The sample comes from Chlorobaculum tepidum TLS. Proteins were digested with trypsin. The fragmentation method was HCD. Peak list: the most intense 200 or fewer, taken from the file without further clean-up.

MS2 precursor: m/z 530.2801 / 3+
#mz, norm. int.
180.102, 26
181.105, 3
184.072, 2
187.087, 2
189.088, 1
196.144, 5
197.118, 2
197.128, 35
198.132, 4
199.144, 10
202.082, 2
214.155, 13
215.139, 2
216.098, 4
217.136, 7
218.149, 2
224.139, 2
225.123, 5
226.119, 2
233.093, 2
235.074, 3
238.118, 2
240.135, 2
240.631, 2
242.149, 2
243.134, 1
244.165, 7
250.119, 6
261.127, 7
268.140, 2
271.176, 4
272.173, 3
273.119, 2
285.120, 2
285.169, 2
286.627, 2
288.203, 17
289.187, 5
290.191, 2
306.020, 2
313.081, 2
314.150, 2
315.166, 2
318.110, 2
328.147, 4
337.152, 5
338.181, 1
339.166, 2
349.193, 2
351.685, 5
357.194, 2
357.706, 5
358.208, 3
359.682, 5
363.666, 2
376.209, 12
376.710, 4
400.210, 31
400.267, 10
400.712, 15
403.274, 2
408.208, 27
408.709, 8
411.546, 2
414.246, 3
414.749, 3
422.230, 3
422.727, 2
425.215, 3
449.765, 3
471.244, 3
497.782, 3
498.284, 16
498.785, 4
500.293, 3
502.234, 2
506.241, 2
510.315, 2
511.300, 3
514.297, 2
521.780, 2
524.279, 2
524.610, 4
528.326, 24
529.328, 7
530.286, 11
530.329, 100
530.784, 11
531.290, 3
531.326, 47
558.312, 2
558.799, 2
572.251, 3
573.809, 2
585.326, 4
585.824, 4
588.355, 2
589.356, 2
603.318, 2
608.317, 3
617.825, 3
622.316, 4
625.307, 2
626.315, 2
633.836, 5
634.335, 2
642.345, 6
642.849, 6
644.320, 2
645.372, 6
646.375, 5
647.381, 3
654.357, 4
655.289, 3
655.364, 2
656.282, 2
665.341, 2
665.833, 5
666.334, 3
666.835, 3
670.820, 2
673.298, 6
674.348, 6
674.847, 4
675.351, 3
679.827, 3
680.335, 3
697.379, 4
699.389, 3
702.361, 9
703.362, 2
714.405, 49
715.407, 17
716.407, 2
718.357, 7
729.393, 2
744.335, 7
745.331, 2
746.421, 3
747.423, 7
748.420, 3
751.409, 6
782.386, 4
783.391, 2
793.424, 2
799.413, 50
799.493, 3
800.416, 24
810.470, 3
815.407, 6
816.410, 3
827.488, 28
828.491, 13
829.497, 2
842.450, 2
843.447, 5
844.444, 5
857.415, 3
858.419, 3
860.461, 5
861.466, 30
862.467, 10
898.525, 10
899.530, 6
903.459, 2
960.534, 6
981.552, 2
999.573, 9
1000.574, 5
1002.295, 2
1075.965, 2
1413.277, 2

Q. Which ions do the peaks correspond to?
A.
- 244.165: y2+
- 400.267: y3+
- 528.326: y4+
- 714.405: y5+
- 357.706: y5++
- 827.488: y6+
- 414.246: y6++
- 898.525: y7+
- 449.765: y7++
- 999.573: y8+
- 500.293: y8++
- 573.809: y9++
- 674.348: y11++
- 242.149: b2+
- 510.315: y4-H2O+
- 511.300: y4-NH3+
- 697.379: y5-NH3+
- 349.193: y5-NH3++
- 608.317: y10-H2O++
- 642.345: y11-CH4SO++
- 665.341: y11-H2O++
- 665.833: y11-NH3++
- 224.139: b2-H2O+
- 225.123: b2-NH3+
- 338.181: b3-H2O+
- 339.166: b3-NH3+
- 425.215: b4-H2O+
- 572.251: b5-H2O+
- 673.298: b6-H2O+
- 744.335: b7-H2O+
- 857.415: b8-H2O+
- 214.155: a2+
- 524.279: parent-H2O+++
- 524.610: parent-NH3+++
- 315.166: internal-INS
- 471.244: internal-WQR
- 358.208: y5++ isotope
- 414.749: y6++ isotope
- 529.328: y4+ isotope
- 642.849: y11-CH4SO++ isotope
- 666.334: y11-NH3++ isotope
- 666.835: y11-NH3++ 2nd isotope
- 674.847: y11++ isotope
- 675.351: y11++ 2nd isotope
- 715.407: y5+ isotope
- 716.407: y5+ 2nd isotope
- 828.491: y6+ isotope
- 829.497: y6+ 2nd isotope
- 899.530: y7+ isotope
- 1000.574: y8+ isotope

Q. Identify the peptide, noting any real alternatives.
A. QINSM(+15.99)TALWQRPK, 99%